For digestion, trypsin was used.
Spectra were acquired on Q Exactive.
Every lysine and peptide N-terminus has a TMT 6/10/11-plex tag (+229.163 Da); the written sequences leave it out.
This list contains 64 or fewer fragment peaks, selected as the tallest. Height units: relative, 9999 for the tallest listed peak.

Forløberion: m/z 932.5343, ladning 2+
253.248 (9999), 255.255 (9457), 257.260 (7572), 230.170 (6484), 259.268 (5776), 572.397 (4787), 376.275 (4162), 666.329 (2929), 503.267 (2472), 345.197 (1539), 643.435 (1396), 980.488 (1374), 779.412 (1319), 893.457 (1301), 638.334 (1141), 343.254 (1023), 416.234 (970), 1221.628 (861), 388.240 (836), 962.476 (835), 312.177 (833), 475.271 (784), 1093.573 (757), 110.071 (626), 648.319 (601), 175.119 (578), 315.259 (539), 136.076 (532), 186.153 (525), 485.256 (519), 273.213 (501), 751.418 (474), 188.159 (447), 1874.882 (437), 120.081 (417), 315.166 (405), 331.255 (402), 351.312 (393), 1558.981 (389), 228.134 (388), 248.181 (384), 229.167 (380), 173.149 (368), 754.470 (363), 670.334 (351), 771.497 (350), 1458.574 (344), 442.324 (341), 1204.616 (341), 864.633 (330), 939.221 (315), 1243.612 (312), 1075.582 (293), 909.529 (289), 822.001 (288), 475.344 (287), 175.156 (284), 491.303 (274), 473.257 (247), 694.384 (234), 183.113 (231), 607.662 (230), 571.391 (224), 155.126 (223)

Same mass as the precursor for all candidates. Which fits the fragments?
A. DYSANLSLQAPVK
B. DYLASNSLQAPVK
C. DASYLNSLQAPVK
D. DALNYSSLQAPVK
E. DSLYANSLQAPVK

Selected: C, DASYLNSLQAPVK.

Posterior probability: 0.99
Interpreted peaks:
m/z 136.076: imm(Y)
m/z 230.170: intact tag
m/z 315.166: int(LNS)
m/z 345.197: b1
m/z 376.275: y1
m/z 388.240: a2
m/z 416.234: b2
m/z 475.271: a3
m/z 475.344: y2
m/z 485.256: b3-H2O
m/z 503.267: b3
m/z 572.397: y3
m/z 638.334: a4
m/z 643.435: y4
m/z 648.319: b4-H2O
m/z 666.329: b4
m/z 751.418: a5
m/z 754.470: y5-NH3
m/z 771.497: y5
m/z 779.412: b5
m/z 893.457: b6
m/z 962.476: b7-H2O
m/z 980.488: b7
m/z 1093.573: b8
m/z 1221.628: b9